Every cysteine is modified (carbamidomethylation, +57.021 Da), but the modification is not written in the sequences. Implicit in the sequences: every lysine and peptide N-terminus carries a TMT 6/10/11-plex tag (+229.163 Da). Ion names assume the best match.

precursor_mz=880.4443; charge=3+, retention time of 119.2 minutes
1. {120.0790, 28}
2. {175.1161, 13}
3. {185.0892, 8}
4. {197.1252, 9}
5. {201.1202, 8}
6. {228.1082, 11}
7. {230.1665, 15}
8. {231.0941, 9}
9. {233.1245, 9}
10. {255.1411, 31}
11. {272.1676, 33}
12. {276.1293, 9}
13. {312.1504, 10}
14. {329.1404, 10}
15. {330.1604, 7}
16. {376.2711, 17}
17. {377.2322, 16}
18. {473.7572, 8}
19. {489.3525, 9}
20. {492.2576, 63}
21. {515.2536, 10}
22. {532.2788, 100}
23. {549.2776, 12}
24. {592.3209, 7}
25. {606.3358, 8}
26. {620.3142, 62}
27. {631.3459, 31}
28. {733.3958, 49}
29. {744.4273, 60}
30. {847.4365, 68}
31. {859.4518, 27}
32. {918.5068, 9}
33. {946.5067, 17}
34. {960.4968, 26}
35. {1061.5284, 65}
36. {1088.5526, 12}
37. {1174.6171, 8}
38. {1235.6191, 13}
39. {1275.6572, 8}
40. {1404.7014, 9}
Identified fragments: 175.12 = y1; 272.17 = y2; 532.28 = y4; 631.35 = y5; 744.43 = y6; 859.45 = y7; 960.50 = y8; 1088.55 = y9; 1235.62 = y10; 377.23 = b1; 492.26 = b2; 549.28 = b3; 620.31 = b4; 733.40 = b5; 847.44 = b6; 946.51 = b7; 1061.53 = b8; 1174.62 = b9; 1275.66 = b10; 1404.70 = b11; 255.14 = y2-NH3; 515.25 = y4-NH3; 592.32 = a4; 918.51 = a7; 197.13 = internal VP; 231.09 = internal TE; 276.13 = internal FQ; 312.15 = internal DLT-H2O; 329.14 = internal NVD; 330.16 = internal DLT; 120.08 = immonium F; 230.17 = cleaved tag
Putative peptide: FDGALNVDLTEFQTN[+0.9840]LVPYPR - firm, 99%
Formula: C118[13C]4H184N27[15N]O37; Monoisotopic mass: 2638.3482 Da; Intensity explained: 92%; Bonds covered: 19 of 20; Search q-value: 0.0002; Order not fixed by the main ion series: P18-Y19

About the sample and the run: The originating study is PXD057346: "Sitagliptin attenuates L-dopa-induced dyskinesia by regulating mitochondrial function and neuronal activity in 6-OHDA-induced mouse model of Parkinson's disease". In terms of species, the sample is from Mus musculus. Enzyme: trypsin. Instrument: Orbitrap Exploris 240 (fragmentation by HCD).